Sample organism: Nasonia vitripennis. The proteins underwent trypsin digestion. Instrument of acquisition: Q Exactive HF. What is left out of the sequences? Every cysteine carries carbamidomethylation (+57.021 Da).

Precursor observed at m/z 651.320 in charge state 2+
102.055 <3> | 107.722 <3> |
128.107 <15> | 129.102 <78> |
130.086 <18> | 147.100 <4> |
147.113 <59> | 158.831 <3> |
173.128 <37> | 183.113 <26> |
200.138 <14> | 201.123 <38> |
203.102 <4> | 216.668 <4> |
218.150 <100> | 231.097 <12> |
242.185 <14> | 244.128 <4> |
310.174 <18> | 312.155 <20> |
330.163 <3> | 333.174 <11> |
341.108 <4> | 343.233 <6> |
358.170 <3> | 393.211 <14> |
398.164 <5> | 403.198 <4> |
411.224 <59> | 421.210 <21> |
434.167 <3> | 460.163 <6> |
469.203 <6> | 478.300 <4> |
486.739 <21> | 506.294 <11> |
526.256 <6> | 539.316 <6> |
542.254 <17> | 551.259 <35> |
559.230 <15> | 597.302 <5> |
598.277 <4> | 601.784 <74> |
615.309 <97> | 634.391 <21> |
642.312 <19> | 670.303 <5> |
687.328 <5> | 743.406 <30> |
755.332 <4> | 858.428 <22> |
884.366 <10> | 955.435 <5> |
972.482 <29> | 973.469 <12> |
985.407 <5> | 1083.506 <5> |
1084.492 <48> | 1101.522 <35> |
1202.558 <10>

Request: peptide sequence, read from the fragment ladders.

The neutral mass calculated from the precursor m/z 651.320 and charge 2+ is 1300.625 Da.

y ladder, read from the C-terminal end, beginning with water plus a proton (19.018):
y1 147.113: +128.095 = K
y2 218.150: +71.037 = A
y3 333.174: +115.024 = D
y ion 615.309: +282.135 = an unread stretch
y ion 743.406: +128.097 = K
y ion 858.428: +115.022 = D
y ion 972.482: +114.054 = N
y ion 1101.522: +129.040 = E
y ion 1202.558: +101.036 = T
Spacing between the final y ion and MH+: 99.07 = V

b series, N-terminal residue first, counted from a proton (1.007):
b2 201.123: +200.116 = a gap (could be L/I + S, or T + V, in either order)
b3 330.163: +129.040 = E
b5 559.230: +229.067 = a gap (could be D + N, in either order)
b6 687.328: +128.098 = K
b ion 1084.492: +397.164 = an unread stretch
Last b ion to MH+ minus water: 199.13 = a gap (could be A + K, in either order)

The steps fix VTENDK[gap 282.135]DAK, where a mass stands for residues that they leave open.

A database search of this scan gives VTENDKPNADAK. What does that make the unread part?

282.135 Da is PNA, whose residues add up to 282.133.
Peptide mass: 1300.626 Da (calculated).

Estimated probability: 0.99
Annotated peaks: [(147.113, "y_1"), (218.150, "y_2"), (333.174, "y_3"), (615.309, "y_6"), (743.406, "y_7"), (858.428, "y_8"), (972.482, "y_9"), (486.739, "y_9(2+)"), (1101.522, "y_10"), (551.259, "y_10(2+)"), (1202.558, "y_11"), (601.784, "y_11(2+)"), (201.123, "b_2"), (330.163, "b_3"), (559.230, "b_5"), (687.328, "b_6"), (1084.492, "b_10"), (129.102, "y_1-H2O"), (130.086, "y_1-NH3"), (200.138, "y_2-H2O"), (597.302, "y_6-H2O"), (598.277, "y_6-NH3"), (421.210, "y_8-NH3(2+)"), (955.435, "y_9-NH3"), (1083.506, "y_10-H2O"), (542.254, "y_10-H2O(2+)"), (183.113, "b_2-H2O"), (312.155, "b_3-H2O"), (670.303, "b_6-NH3"), (173.128, "a_2"), (642.312, "precursor-H2O(2+)"), (203.102, "int(TE-CO)"), (231.097, "int(TE)"), (244.128, "int(DK)"), (358.170, "int(NDK)"), (398.164, "int(PNAD)"), (460.163, "int(TEND)"), (469.203, "int(PNADA)"), (102.055, "imm. E")]